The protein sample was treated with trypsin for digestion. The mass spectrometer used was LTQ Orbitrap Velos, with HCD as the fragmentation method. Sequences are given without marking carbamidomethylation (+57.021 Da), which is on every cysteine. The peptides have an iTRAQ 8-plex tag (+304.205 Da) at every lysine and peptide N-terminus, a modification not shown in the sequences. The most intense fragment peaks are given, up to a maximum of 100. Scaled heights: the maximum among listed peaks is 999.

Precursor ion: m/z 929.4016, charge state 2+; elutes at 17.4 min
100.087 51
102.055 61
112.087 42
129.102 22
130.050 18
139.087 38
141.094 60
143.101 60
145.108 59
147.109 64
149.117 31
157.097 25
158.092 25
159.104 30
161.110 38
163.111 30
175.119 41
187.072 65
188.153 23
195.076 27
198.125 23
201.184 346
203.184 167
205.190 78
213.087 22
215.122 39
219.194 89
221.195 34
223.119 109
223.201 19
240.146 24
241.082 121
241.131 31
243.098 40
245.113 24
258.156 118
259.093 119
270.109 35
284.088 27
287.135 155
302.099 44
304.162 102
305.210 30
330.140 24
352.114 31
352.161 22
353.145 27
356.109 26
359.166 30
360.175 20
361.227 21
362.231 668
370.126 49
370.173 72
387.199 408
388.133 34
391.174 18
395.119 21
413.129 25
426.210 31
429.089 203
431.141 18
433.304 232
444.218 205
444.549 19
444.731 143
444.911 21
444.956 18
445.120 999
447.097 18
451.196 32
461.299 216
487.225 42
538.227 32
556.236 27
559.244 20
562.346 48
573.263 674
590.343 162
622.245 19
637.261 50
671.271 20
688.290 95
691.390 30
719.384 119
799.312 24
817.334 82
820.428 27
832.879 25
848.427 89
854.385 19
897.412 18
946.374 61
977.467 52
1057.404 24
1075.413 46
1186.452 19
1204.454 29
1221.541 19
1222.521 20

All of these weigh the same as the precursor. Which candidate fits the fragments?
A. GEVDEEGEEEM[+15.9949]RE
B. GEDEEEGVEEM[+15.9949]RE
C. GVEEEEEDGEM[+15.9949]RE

GVEEEEEDGEM[+15.9949]RE (C).

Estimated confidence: very high, 99%
Peak identities: [(304.16, "y2 +RE"), (451.20, "y3 +M[+15.9949]"), (637.26, "y5 +GE"), (362.23, "b1 +G"), (461.30, "b2 +V"), (590.34, "b3 +E"), (719.38, "b4 +E"), (848.43, "b5 +E"), (977.47, "b6 +E"), (1221.54, "b8 +ED"), (130.05, "y1-H2O"), (287.14, "y2-NH3"), (387.20, "y3-CH4SO"), (573.26, "y5-CH4SO"), (688.29, "y6-CH4SO"), (817.33, "y7-CH4SO"), (946.37, "y8-CH4SO"), (1075.41, "y9-CH4SO"), (1204.45, "y10-CH4SO"), (433.30, "a2"), (562.35, "a3"), (691.39, "a4"), (820.43, "a5"), (897.41, "p-CH4SO(2+)"), (284.09, "internal EDG-H2O"), (302.10, "internal EDG"), (370.13, "internal EEE-H2O"), (388.13, "internal EEE"), (431.14, "internal EEDG"), (102.06, "imm E"), (112.09, "imm R-NH3"), (305.21, "cleaved tag")]